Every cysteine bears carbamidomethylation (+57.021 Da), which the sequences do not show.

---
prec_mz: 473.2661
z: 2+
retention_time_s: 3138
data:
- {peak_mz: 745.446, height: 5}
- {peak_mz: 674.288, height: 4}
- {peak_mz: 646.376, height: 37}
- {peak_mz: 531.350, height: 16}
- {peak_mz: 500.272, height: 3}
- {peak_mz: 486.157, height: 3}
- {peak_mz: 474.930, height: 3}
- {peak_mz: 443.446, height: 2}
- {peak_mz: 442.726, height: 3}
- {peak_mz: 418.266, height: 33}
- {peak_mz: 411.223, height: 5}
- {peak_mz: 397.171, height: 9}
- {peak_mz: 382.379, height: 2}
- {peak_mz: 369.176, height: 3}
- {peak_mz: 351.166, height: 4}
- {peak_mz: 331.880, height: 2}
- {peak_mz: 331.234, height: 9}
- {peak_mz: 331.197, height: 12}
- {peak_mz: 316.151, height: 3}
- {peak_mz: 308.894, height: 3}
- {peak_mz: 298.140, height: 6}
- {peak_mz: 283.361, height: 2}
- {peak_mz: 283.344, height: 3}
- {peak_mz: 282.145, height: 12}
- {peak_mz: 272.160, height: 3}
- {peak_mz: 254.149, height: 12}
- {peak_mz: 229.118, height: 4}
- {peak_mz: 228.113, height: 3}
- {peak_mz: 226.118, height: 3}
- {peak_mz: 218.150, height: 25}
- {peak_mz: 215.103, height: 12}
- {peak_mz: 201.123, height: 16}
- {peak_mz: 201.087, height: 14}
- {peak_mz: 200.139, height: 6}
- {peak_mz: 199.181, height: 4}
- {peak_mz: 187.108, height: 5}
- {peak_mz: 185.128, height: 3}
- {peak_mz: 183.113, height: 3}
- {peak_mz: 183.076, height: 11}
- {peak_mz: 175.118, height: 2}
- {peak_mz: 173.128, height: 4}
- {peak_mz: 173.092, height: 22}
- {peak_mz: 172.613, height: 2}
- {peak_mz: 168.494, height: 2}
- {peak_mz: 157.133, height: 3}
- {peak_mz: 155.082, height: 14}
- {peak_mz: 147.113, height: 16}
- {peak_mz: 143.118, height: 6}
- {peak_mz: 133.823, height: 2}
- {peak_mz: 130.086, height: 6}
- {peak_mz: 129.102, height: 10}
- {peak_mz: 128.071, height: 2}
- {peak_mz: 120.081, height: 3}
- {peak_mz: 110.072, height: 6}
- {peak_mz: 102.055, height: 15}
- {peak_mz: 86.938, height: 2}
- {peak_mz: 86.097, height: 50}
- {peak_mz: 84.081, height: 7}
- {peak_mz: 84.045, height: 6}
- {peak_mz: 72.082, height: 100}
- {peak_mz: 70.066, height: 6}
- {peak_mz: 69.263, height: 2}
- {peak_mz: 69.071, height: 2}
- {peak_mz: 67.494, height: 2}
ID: EAVDISLAK
How sure: very high
Modifications: none
Elemental formula: C41H72N10O15
Theoretical neutral mass: 944.5179 Da
Explained intensity: 77%
Bond coverage: 7 of 8
Organism: Dicentrarchus labrax
Neutral mass: 944.518 Da
Stretches of unproven order: E1-A2
Ion assignments:
72.082: imm V
86.097: imm L/I
646.376: y(6)
418.266: y(4)
218.150: y(2)
173.092: a(2)
531.350: y(5)
201.123: y(2)-NH3
147.113: y(1)
102.055: a(1)
201.087: b(2)
215.103: internal-VD
282.145: b(3)-H2O
183.076: b(2)-H2O
129.102: y(1)-H2O
331.234: y(3)
397.171: b(4)-H2O
84.081: imm K-NH3
84.045: imm E-H2O
298.140: internal-DIS-H2O
200.139: y(2)-H2O
130.086: y(1)-NH3
745.446: y(7)
187.108: internal-VD-CO
229.118: internal-DI
272.160: a(3)
316.151: internal-DIS
185.128: internal-LA
157.133: internal-LA-CO

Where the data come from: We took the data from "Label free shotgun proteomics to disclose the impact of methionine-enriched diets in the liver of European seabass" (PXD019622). Taxon: Dicentrarchus labrax. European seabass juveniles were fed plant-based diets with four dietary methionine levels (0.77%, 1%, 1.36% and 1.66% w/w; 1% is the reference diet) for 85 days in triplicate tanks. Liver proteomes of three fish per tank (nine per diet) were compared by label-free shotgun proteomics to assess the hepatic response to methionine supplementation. Liver protein extracted in urea/thiourea/CHAPS, 2-D cleanup, SP3 preparation, Trypsin/LysC digestion; nanoLC on 50 cm C18 EASY-Spray column coupled to Q Exactive, positive DDA top-10 HCD; TOP3 precursor-intensity label-free quantification. Peptides were produced with trypsin as the protease. Source instrument: Q Exactive.